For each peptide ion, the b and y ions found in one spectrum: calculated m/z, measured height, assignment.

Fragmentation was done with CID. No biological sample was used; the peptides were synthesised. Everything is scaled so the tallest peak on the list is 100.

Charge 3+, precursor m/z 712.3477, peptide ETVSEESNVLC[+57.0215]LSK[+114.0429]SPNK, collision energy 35
1160.6093 1.0 "y9"
1047.5251 2.0 "y8"
1003.4966 2.0 "y17^2"
994.9651 1.0 "b17^2"
975.4266 1.0 "b9"
952.9727 9.0 "y16^2"
937.9437 2.0 "b16^2"
903.4385 100.0 "y15^2"
889.4173 2.0 "b15^2"
887.4945 2.0 "y7"
876.3582 2.0 "b8"
859.9225 24.0 "y14^2"
795.4012 88.0 "y13^2"
774.4105 4.0 "y6"
730.8799 24.0 "y12^2"
687.3784 10.0 "y5"
675.2832 4.0 "b6"
630.3425 4.0 "y10^2"
580.8082 16.0 "y9^2"
546.2406 1.0 "b5"
524.2662 12.0 "y8^2"
445.2405 9.0 "y4"
444.2509 1.0 "y7^2"
417.1980 1.0 "b4"
387.7089 3.0 "y6^2"
358.2085 3.0 "y3"
344.1928 1.0 "y5^2"
330.1660 2.0 "b3"

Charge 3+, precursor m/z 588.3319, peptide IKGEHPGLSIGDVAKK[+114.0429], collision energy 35
1198.6790 1.0 "y11"
1101.6262 2.0 "y10"
1089.6051 1.0 "b11"
1044.6047 2.0 "y9"
1032.5836 2.0 "b10"
931.5207 13.0 "y8"
919.4996 9.0 "b9"
844.4887 15.0 "y7"
832.4676 9.0 "b8"
825.4521 22.0 "y15^2"
761.4046 90.0 "y14^2"
751.9199 22.0 "b15^2"
732.8939 33.0 "y13^2"
731.4046 100.0 "y6"
719.3835 4.0 "b7"
687.8724 19.0 "b14^2"
674.3832 27.0 "y5"
668.3726 8.0 "y12^2"
662.3621 3.0 "b6"
652.3539 31.0 "b13^2"
602.8196 23.0 "b12^2"
599.8431 34.0 "y11^2"
565.3093 47.0 "b5"
559.3562 33.0 "y4"
551.3168 7.0 "y10^2"
545.3062 35.0 "b11^2"
522.8060 6.0 "y9^2"
516.7955 56.0 "b10^2"
466.2640 4.0 "y8^2"
460.2878 58.0 "y3"
428.2504 4.0 "b4"
422.7480 6.0 "y7^2"
416.7374 17.0 "b8^2"
389.2507 9.0 "y2"
366.2060 2.0 "y6^2"
360.1954 5.0 "b7^2"
337.6952 5.0 "y5^2"
331.6847 1.0 "b6^2"
299.2078 1.0 "b3"
280.1818 2.0 "y4^2"
261.1557 16.0 "y1"
242.1863 6.0 "b2"
230.6475 2.0 "y3^2"